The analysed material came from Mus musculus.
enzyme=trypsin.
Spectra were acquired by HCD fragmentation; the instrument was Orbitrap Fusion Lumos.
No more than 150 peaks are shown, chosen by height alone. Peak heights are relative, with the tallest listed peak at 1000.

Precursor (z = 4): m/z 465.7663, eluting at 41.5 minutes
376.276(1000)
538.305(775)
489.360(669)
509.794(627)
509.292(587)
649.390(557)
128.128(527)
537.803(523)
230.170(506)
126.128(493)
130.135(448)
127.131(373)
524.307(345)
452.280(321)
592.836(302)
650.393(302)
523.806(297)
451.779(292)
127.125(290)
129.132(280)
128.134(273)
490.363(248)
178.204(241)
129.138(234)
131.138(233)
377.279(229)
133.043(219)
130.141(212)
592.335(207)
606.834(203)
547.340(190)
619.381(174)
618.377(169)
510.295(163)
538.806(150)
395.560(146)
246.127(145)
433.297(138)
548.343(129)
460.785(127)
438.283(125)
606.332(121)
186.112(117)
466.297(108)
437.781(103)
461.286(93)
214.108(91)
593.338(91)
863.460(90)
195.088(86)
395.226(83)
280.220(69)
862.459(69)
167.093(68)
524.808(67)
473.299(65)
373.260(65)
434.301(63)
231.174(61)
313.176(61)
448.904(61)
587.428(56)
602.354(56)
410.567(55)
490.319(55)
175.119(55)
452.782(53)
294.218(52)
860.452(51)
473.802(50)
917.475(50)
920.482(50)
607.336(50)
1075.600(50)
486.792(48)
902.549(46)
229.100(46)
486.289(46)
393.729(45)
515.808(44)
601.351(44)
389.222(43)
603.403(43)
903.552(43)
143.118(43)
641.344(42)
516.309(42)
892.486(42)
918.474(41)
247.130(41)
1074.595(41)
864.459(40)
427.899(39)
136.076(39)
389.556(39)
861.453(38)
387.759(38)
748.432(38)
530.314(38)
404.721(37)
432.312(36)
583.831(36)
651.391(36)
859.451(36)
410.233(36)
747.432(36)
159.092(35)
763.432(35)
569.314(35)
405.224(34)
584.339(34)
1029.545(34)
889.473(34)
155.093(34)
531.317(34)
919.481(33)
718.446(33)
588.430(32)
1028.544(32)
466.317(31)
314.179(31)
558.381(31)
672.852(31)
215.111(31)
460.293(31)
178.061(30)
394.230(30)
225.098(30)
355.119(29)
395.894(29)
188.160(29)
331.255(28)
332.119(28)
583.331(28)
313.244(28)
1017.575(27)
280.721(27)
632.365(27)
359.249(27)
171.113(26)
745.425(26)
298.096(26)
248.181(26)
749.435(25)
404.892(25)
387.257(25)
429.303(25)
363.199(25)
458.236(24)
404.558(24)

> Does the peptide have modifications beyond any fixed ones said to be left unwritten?
Yes, it has a TMT 6/10/11-plex tag on the N-terminus, a TMT 6/10/11-plex tag on K1, deamidation on N4, carbamidomethylation on C7 and a TMT 6/10/11-plex tag on K9.

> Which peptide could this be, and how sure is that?
(+229.16)-K(+229.16)WEN(+0.98)GHC(+57.02)LK(+229.16), probability 0.99

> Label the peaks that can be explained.
* 126.128 = reporter ion
* 127.125 = reporter ion
* 127.131 = reporter ion
* 128.128 = reporter ion
* 128.134 = reporter ion
* 129.132 = reporter ion
* 129.138 = reporter ion
* 130.135 = reporter ion
* 130.141 = reporter ion
* 131.138 = reporter ion
* 133.043 = C(cam) immonium
* 159.092 = W immonium
* 230.170 = cleaved tag
* 231.174 = cleaved tag M+1
* 294.218 = b1++
* 355.119 = int(GHC(+57.02))
* 359.249 = y1-NH3
* 376.276 = y1
* 377.279 = y1 M+1
* 387.257 = b2++
* 393.729 = y4++
* 394.230 = y4++ M+1
* 404.558 = b6+++
* 404.892 = b6+++ M+1
* 405.224 = b6+++ M+2
* 451.779 = b3++
* 452.280 = b3++ M+1
* 452.782 = b3++ M+2
* 489.360 = y2
* 490.363 = y2 M+1
* 509.292 = b4++
* 509.794 = b4++ M+1
* 510.295 = b4++ M+2
* 537.803 = b5++
* 587.428 = b1
* 588.430 = b1 M+1
* 606.332 = b6++
* 632.365 = y3-NH3
* 649.390 = y3
* 650.393 = y3 M+1
* 651.391 = y3 M+2
* 902.549 = b3
* 903.552 = b3 M+1
* 1017.575 = b4
* 1074.595 = b5
* 1075.600 = b5 M+1

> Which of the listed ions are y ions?
y1, y2, y3 and y4.

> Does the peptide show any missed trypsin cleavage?
1 missed: after K1.

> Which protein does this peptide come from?
Deoxyribonuclease TATDN1 (Tatdn1, Q6P8M1), residues 247 to 255.

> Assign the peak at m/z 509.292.
The ion b4++ accounts for m/z 509.292: the first 4 residues (KWEN), charge 2+.